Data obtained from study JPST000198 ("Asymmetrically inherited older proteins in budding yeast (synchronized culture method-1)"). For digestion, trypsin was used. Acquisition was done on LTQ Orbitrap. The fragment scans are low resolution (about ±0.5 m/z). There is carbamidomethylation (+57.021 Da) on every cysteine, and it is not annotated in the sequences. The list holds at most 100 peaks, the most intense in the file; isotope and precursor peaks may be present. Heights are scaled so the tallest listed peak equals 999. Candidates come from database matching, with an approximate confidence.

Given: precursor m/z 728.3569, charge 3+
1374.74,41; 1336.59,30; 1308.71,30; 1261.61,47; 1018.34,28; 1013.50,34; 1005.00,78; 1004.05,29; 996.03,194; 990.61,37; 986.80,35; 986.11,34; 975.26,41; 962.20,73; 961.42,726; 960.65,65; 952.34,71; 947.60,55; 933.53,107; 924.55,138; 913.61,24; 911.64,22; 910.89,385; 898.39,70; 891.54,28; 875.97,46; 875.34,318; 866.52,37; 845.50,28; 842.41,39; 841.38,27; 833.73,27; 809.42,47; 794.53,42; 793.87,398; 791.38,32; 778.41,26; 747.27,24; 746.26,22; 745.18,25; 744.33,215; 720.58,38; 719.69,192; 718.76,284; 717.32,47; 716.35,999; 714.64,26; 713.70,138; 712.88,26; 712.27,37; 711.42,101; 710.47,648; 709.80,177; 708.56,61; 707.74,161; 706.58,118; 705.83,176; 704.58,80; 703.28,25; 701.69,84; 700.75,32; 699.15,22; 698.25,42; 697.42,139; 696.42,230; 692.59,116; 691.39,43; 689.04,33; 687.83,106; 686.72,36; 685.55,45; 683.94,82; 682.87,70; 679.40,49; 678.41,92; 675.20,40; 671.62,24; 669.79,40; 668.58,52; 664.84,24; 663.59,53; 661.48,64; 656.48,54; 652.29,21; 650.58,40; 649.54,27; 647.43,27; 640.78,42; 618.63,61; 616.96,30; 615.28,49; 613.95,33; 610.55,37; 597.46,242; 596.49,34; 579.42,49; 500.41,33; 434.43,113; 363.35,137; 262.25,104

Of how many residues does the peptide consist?
Length: 20 residues.

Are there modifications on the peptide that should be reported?
Yes, the peptide carries oxidation on M6.

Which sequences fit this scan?
DTTPLM(ox)ADDVADLIVYATSR (98%)

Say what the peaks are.
262.25 y2
363.35 y3
434.43 y4
579.42 y5-18
597.46 y5
678.41 y6-18
679.40 y6-18 M+1
687.83 b13^2+
696.42 y6
710.47 y13-18^2+
744.33 b14^2+
793.87 b15^2+
875.34 b16^2+
910.89 b17^2+
924.55 y17-18^2+
933.53 y17^2+
961.42 b18^2+
996.03 b19-18^2+
1261.61 b12
1374.74 b13

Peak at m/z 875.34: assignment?
m/z 875.34 = b16^2+; the first 16 residues (DTTPLMADDVADLIVY), charge 2+.

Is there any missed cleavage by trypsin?
Missed sites: 0.

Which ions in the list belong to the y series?
y2, y3, y4, y5, y6 and y17.

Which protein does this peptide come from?
NADP-dependent 3-hydroxy acid dehydrogenase (YMR226C, Q05016), residues 223 to 242.